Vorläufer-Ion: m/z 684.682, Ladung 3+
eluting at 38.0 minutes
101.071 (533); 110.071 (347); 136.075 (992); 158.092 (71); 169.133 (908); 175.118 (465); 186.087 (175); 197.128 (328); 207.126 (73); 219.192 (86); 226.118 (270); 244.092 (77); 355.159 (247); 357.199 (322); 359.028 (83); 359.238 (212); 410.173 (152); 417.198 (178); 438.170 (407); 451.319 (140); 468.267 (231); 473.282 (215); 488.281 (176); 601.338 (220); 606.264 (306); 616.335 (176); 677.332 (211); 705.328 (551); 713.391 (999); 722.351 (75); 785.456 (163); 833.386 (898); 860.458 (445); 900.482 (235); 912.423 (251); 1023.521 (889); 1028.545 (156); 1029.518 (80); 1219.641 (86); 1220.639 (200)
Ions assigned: 175.118 (y1+), 359.238 (y3+), 488.281 (y4+), 616.335 (y5+), 713.391 (y6+), 357.199 (y6++), 860.458 (y7+), 1023.521 (y8+), 1219.641 (y10+), 186.087 (b2+), 438.170 (b4+), 606.264 (b6+), 705.328 (b7+), 833.386 (b8+), 417.198 (b8++), 912.423 (b9-H2O+), 158.092 (a2+), 410.173 (a4+), 677.332 (a7+), 169.133 (int. PV-CO), 197.128 (int. PV), 226.118 (int. QP), 355.159 (int. PQE), 101.071 (immonium Q), 110.071 (immonium H), 136.075 (immonium Y)
Putative IDs:
#1 NADHPAVQPVYFPQELAR (99%)
Modified residues: none; Formula: C93H138N26O27; Calculated mass: 2051.0225 Da; Explained intensity: 84%; From protein: Heme oxygenase (HO-1, A0A411PND6); Species: Ctenopharyngodon idella; Precursor neutral mass: 2051.024 Da

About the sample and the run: Material from Ctenopharyngodon idella was analysed. Digest: trypsin. The instrument was Q Exactive.